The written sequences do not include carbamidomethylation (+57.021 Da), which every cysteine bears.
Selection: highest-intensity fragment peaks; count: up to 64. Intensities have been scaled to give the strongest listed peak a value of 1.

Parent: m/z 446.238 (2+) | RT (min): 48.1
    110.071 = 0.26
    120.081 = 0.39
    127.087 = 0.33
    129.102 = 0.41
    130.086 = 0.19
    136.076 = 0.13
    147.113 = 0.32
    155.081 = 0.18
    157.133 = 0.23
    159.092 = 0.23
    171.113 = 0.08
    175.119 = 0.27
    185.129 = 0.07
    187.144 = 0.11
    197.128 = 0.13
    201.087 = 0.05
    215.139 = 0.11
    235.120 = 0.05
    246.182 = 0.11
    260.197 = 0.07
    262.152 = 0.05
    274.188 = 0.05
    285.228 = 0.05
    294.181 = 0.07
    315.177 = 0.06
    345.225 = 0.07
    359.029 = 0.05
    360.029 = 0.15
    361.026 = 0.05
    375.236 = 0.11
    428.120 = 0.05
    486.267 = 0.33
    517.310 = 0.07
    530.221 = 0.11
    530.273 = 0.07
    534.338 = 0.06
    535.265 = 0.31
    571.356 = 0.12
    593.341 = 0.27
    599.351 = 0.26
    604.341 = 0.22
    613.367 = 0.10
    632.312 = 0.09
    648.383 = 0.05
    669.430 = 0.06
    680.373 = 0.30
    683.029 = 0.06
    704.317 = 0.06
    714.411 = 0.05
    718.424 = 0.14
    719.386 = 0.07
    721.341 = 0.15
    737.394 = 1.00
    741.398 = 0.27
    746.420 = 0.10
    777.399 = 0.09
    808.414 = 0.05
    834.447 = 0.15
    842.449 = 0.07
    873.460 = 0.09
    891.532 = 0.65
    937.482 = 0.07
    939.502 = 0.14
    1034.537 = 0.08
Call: GPGSFTGIR [strong, 95%]
Modifications: none; Intensity explained: 30%; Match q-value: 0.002; Stretches of unproven order: F5-T6, G7-I8
Ion assignments:
    110.071 = 0.26 n/a
    120.081 = 0.39 Imm-F
    127.087 = 0.33 a2
    129.102 = 0.41 n/a
    130.086 = 0.19 n/a
    136.076 = 0.13 n/a
    147.113 = 0.32 n/a
    155.081 = 0.18 b2
    157.133 = 0.23 n/a
    159.092 = 0.23 n/a
    171.113 = 0.08 n/a
    175.119 = 0.27 y1
    185.129 = 0.07 n/a
    187.144 = 0.11 n/a
    197.128 = 0.13 n/a
    201.087 = 0.05 n/a
    215.139 = 0.11 n/a
    235.120 = 0.05 n/a
    246.182 = 0.11 n/a
    260.197 = 0.07 n/a
    262.152 = 0.05 n/a
    274.188 = 0.05 n/a
    285.228 = 0.05 n/a
    294.181 = 0.07 n/a
    315.177 = 0.06 n/a
    345.225 = 0.07 y3
    359.029 = 0.05 n/a
    360.029 = 0.15 n/a
    361.026 = 0.05 n/a
    375.236 = 0.11 n/a
    428.120 = 0.05 n/a
    486.267 = 0.33 n/a
    517.310 = 0.07 n/a
    530.221 = 0.11 n/a
    530.273 = 0.07 n/a
    534.338 = 0.06 n/a
    535.265 = 0.31 n/a
    571.356 = 0.12 n/a
    593.341 = 0.27 y5
    599.351 = 0.26 n/a
    604.341 = 0.22 n/a
    613.367 = 0.10 n/a
    632.312 = 0.09 n/a
    648.383 = 0.05 n/a
    669.430 = 0.06 n/a
    680.373 = 0.30 y6
    683.029 = 0.06 n/a
    704.317 = 0.06 n/a
    714.411 = 0.05 n/a
    718.424 = 0.14 n/a
    719.386 = 0.07 y7-18
    721.341 = 0.15 n/a
    737.394 = 1.00 y7
    741.398 = 0.27 n/a
    746.420 = 0.10 n/a
    777.399 = 0.09 n/a
    808.414 = 0.05 n/a
    834.447 = 0.15 y8
    842.449 = 0.07 n/a
    873.460 = 0.09 n/a
    891.532 = 0.65 n/a
    937.482 = 0.07 n/a
    939.502 = 0.14 n/a
    1034.537 = 0.08 n/a

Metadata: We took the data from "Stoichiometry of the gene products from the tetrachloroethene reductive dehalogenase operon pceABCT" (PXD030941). Digested with trypsin. Run on Orbitrap Exploris 480.